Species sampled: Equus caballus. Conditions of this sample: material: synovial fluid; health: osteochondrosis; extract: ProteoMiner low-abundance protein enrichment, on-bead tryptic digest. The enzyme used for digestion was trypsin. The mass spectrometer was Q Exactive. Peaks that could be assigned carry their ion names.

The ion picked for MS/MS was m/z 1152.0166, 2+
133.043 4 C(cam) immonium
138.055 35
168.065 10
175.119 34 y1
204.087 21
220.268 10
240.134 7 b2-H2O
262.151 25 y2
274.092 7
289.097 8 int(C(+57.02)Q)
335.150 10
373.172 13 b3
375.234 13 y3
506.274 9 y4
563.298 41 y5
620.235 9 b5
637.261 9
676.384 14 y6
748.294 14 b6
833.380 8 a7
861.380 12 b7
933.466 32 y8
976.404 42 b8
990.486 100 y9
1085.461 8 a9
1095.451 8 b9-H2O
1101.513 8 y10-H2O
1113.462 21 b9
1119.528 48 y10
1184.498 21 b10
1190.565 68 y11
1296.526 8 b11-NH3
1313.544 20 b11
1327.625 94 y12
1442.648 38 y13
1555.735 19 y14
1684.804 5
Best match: KEDSC(+57.02)QLDHAEGPC(+57.02)LGMISR
Match confidence: confident
Elemental formula: C92H151N29O34S3 | Calculated mass: 2302.0140 Da | Precursor error: +2.0 ppm | Species: Equus caballus